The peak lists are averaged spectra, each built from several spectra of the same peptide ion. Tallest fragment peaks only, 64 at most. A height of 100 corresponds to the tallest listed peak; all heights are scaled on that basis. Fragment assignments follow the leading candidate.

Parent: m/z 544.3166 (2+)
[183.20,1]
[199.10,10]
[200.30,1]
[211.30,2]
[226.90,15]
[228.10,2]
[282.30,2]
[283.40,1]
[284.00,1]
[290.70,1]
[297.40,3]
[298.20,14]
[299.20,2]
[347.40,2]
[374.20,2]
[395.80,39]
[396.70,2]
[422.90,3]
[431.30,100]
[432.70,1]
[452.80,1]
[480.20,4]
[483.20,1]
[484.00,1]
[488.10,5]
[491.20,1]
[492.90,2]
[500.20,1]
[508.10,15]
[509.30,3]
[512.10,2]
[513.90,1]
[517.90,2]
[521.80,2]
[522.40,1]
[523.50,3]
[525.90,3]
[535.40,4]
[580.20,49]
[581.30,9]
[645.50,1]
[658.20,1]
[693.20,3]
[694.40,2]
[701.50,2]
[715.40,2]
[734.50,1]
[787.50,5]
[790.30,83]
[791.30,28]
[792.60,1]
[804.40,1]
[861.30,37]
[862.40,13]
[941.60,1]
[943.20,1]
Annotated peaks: 199.10 is a2; 226.90 is b2; 298.20 is b3; 395.80 is y7^2; 431.30 is y8^2; 480.20 is a5; 508.10 is b5; 509.30 is b5 13C; 535.40 is p-H2O^2; 580.20 is y5; 581.30 is y5 13C; 693.20 is y6; 787.50 is b8-NH3; 790.30 is y7; 791.30 is y7 13C; 861.30 is y8; 862.40 is y8 13C
Leading candidate: LIAPLPAQHQ (prob. 99%)
Matched intensity: 87%
From protein: Uncharacterized protein YiaF (yiaF, P0ADK0)
Taxon: Escherichia coli
Order taken from the database: P6-Q10

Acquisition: This sample is of Escherichia coli origin. Spectra were acquired by CID fragmentation. Fragment tolerance: 0.5 m/z.